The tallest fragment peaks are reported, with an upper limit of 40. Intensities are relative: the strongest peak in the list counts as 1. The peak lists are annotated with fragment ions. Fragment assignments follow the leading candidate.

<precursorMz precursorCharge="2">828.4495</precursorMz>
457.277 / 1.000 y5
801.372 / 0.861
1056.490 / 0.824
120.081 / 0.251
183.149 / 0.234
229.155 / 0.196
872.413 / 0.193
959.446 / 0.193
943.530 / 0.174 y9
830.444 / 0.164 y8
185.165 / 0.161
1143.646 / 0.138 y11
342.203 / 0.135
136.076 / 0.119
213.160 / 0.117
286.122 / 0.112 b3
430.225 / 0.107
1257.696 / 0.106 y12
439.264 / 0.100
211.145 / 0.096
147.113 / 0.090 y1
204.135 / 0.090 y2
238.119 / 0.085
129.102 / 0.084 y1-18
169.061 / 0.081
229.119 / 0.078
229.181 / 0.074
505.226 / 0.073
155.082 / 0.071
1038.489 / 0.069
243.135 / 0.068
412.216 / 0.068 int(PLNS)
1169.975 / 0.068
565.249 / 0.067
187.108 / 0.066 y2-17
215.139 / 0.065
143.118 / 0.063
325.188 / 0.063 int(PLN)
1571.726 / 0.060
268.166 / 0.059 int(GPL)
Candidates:
1) MGPLNSLLEMIPGVGK (0.99)
Modifications: none | Chemical formula: C73H126N18O21S2 | Calculated mass: 1654.8786 Da | Mass error: +3.5 ppm | Matched intensity: 33% | Cleavages seen: 8 of 15 | Precursor neutral mass: 1654.884 Da

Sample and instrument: Digestion enzyme: trypsin. The experiment used Orbitrap Exploris 480 as its mass spectrometer.